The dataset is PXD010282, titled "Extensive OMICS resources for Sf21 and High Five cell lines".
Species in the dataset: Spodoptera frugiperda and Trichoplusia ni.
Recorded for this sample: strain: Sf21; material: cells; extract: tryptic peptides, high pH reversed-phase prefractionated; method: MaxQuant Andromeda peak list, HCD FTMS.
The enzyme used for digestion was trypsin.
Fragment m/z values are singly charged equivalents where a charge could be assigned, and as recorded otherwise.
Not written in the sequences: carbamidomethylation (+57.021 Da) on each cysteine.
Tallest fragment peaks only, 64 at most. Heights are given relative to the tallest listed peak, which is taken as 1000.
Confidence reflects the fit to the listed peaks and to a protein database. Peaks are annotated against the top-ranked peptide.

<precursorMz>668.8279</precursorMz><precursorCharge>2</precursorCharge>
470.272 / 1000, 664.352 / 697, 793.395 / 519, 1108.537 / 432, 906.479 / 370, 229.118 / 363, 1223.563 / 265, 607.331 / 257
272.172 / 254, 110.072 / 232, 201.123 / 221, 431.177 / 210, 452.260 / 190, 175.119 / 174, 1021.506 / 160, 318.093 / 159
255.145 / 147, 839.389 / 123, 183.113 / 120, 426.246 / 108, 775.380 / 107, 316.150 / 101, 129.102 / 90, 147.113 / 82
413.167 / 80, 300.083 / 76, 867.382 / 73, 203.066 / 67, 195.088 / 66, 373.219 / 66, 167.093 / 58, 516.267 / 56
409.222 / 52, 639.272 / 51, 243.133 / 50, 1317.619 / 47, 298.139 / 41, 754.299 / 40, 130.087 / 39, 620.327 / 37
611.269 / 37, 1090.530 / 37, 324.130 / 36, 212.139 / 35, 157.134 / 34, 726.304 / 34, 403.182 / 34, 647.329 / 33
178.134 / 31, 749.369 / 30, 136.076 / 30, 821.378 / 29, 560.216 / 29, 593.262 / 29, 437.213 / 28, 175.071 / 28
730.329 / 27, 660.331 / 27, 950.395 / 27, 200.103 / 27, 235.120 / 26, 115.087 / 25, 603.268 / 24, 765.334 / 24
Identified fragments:
  175.119 y1 +R
  272.172 y2 +P
  373.219 y3 +T
  470.272 y4 +P
  607.331 y5 +H
  664.352 y6 +G
  793.395 y7 +E
  906.479 y8 +L
  1021.506 y9 +D
  1108.537 y10 +S
  1223.563 y11 +D
  229.118 b2 +LD
  316.150 b3 +S
  431.177 b4 +D
  730.329 b7 +LEG
  867.382 b8 +H
  255.145 y2-NH3
  452.260 y4-H2O
  647.329 y6-NH3
  775.380 y7-H2O
  1090.530 y10-H2O
  298.139 b3-H2O
  413.167 b4-H2O
  201.123 a2
  403.182 a4
  839.389 a8
  167.093 internal GH-CO
  175.071 internal DS-CO
  195.088 internal GH
  203.066 internal DS
  235.120 internal HP
  243.133 internal LE
  300.083 internal DSD-H2O
  318.093 internal DSD
  324.130 internal EGH
  437.213 internal LEGH
  110.072 imm H
Ranking: {"LDSDLEGHPTPR": "99%"}
Modified residues: none
Calculated monoisotopic mass: 1335.6419 Da
Observed mass: 1335.641 Da
Residues the ladder does not order: none